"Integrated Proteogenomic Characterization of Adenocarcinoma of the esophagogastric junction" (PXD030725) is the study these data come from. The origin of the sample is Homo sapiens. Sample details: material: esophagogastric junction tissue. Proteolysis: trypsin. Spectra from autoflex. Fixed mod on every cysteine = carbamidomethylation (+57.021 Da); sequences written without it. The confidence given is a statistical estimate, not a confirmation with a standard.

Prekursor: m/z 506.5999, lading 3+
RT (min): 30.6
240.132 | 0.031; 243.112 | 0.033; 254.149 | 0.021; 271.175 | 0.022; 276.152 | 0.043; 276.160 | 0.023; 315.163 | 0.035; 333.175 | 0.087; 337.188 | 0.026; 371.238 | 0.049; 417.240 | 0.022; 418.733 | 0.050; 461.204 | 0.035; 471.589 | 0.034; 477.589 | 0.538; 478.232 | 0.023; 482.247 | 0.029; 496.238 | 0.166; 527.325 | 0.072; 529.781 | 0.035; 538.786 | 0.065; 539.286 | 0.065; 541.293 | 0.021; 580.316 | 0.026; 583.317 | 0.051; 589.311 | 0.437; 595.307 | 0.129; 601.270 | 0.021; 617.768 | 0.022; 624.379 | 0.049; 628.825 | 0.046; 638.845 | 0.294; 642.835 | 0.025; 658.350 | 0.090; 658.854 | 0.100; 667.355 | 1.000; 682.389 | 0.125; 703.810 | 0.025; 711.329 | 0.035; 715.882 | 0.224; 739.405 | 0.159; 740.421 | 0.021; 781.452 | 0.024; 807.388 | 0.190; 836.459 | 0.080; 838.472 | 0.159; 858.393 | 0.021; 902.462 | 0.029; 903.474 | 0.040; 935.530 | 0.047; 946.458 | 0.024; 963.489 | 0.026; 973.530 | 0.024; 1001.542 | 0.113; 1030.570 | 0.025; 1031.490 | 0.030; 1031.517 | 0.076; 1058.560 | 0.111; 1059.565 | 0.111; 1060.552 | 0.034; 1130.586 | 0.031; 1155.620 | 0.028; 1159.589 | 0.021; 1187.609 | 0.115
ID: SPGVTLRPDVYGEK
Est. probability: 99%
Mods: none
Monoisotopic mass: 1516.7886 Da
Explained intensity: 68%
Residues whose order the peaks leave open: P8-D9, E13-K14
Assigned peaks:
276.152 y2+ +EK
333.175 y3+ +G
496.238 y4+ +Y
595.307 y5+ +V
807.388 y7+ +PD
963.489 y8+ +R
482.247 y8++
538.786 y9++ +L
589.311 y10++ +T
638.845 y11++ +V
667.355 y12++ +G
715.882 y13++ +P
477.589 y13+++
315.163 y3-H2O+
478.232 y4-H2O+
946.458 y8-NH3+
1058.560 y9-H2O+
529.781 y9-H2O++
658.350 y12-H2O++
254.149 int PGV
371.238 int TLR
624.379 int PGVTLR
539.286 y9++ 13C
658.854 y12-H2O++ 13C
1059.565 y9-H2O+ 13C